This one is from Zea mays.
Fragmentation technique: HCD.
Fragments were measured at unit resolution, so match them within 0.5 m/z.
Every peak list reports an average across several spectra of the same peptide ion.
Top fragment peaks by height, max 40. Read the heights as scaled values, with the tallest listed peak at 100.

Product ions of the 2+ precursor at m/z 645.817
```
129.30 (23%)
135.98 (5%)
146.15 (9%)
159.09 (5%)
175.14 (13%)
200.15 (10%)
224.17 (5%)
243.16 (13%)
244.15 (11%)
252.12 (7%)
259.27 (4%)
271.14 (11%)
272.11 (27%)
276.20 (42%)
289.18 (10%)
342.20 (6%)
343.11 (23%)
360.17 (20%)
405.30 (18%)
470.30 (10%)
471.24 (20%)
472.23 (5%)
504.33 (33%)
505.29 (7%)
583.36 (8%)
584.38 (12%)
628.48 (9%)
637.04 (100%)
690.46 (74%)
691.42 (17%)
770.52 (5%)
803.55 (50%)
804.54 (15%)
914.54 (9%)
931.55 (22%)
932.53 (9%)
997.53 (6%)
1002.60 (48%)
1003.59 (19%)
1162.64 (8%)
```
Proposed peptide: QC(cam)AQLWVETR
Reliability: near certain
Alternative assignments: none
Mods: carbamidomethylation on C2
Elemental formula: C55H87N17O17S
Monoisotopic mass: 1289.6187 Da
Cleavages seen: 9 of 9
Residues the ladder does not order: none
Peaks accounted for:
m/z 637.04: precursor-18^2+
m/z 690.46: y5
m/z 803.55: y6
m/z 1002.60: y8
m/z 276.20: y2
m/z 504.33: y4
m/z 272.11: b2-17
m/z 343.11: b3-17
m/z 931.55: y7
m/z 471.24: b4-17
m/z 360.17: b3
m/z 1003.59: y8 iso1
m/z 405.30: y3
m/z 691.42: y5 iso1
m/z 804.54: y6 iso1
m/z 175.14: y1
m/z 584.38: b5-17
m/z 271.14: b2-18
m/z 470.30: b4-18
m/z 289.18: b2
m/z 932.53: y7 iso1
m/z 914.54: y7-17
m/z 1162.64: y9
m/z 583.36: b5-18
m/z 505.29: y4 iso1
m/z 342.20: b3-18
m/z 997.53: b8-18
m/z 159.09: imm W
m/z 472.23: b4-17 iso1
m/z 770.52: b6-17
m/z 259.27: y2-17